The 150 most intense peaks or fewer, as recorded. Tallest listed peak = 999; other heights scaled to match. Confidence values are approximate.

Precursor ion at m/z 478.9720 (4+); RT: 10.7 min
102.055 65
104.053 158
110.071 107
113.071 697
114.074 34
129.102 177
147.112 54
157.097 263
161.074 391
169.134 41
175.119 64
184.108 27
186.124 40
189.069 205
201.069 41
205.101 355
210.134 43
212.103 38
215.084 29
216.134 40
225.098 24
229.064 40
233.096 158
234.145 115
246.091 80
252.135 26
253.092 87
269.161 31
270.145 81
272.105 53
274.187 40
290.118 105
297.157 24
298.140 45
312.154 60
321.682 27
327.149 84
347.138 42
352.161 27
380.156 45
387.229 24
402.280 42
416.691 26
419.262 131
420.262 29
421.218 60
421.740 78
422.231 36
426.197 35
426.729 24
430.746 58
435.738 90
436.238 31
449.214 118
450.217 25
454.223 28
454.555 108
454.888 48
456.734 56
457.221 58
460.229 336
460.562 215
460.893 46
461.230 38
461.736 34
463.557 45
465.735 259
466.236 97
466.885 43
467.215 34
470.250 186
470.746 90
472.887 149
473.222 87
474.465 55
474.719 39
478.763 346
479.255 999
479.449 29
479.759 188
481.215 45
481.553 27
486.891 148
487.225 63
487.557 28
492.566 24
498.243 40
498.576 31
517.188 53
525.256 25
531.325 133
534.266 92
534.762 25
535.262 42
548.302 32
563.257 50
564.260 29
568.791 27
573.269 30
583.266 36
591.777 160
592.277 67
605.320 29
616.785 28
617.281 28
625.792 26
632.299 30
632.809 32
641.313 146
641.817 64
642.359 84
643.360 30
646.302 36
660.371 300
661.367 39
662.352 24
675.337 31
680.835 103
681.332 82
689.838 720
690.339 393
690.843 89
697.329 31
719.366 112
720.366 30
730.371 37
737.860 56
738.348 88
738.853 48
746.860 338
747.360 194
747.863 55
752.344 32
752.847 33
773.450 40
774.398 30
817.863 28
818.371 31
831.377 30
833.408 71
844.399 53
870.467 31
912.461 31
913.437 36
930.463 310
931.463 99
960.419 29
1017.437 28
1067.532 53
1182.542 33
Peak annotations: [(147.112, "y1 +K"), (234.145, "y2 +S"), (419.262, "y4 +GK"), (210.134, "y4^2"), (548.302, "y5 +E"), (605.320, "y6 +G"), (662.352, "y7 +G"), (719.366, "y8 +G"), (833.408, "y9 +N"), (930.463, "y10 +P"), (465.735, "y10^2"), (1067.532, "y11 +H"), (534.266, "y11^2"), (1182.542, "y12 +D"), (591.777, "y12^2"), (641.313, "y13^2 +V"), (689.838, "y14^2 +P"), (460.229, "y14^3"), (746.860, "y15^2 +N"), (498.243, "y15^3"), (189.069, "b2 +GM"), (290.118, "b3 +T"), (129.102, "y1-H2O"), (216.134, "y2-H2O"), (912.461, "y10-H2O"), (913.437, "y10-NH3"), (456.734, "y10-H2O^2"), (457.221, "y10-NH3^2"), (525.256, "y11-H2O^2"), (583.266, "y12-NH3^2"), (632.299, "y13-H2O^2"), (680.835, "y14-H2O^2"), (737.860, "y15-H2O^2"), (738.348, "y15-NH3^2"), (272.105, "b3-H2O"), (517.188, "b5-H2O"), (161.074, "a2"), (474.465, "prec-H2O^4"), (474.719, "prec-NH3^4"), (184.108, "int. NP-CO"), (186.124, "int. GK"), (205.101, "int. MT-CO"), (212.103, "int. NP"), (215.084, "int. MT-H2O"), (225.098, "int. DH-CO"), (233.096, "int. MT"), (246.091, "int. MN"), (253.092, "int. DH"), (312.154, "int. PVD"), (347.138, "int. TMN"), (352.161, "int. VDH"), (426.197, "int. NPVD"), (449.214, "int. PVDH"), (102.055, "Imm-E"), (104.053, "Imm-M"), (110.071, "Imm-H"), (420.262, "y4 iso1"), (450.217, "int. PVDH iso1"), (460.562, "y14^3 iso1"), (460.893, "y14^3 iso2"), (461.230, "y14^3 iso3"), (466.236, "y10^2 iso1"), (498.576, "y15^3 iso1"), (592.277, "y12^2 iso1"), (641.817, "y13^2 iso1"), (681.332, "y14-H2O^2 iso1"), (690.339, "y14^2 iso1"), (690.843, "y14^2 iso2"), (720.366, "y8 iso1"), (738.853, "y15-NH3^2 iso1"), (747.360, "y15^2 iso1"), (747.863, "y15^2 iso2"), (931.463, "y10 iso1")]
Sequence: GMTMNPVDHPNGGGEGKSK - secure, 99%
Modifications: none
Theoretical neutral mass: 1911.8567 Da
Bonds covered: 16 of 18
Source protein: Large ribosomal subunit protein uL2 (rplB, B2UMT7)
Position in protein: 222-240
Residues whose order the peaks leave open: G1-M2, G16-K17

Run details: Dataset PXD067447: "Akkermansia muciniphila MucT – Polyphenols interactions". The sample was taken from Akkermansia muciniphila ATCC BAA-835. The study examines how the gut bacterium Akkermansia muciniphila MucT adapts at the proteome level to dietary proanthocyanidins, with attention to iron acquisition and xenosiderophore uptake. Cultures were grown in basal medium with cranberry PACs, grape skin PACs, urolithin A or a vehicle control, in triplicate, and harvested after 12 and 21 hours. Experimental condition: strain: MucT (ATCC BAA-835); material: cells; medium: basal medium; treatment: vehicle control; time: 21 h. The sample was digested using trypsin. Fragmentation was carried out by HCD, with Orbitrap Exploris 480 as the instrument.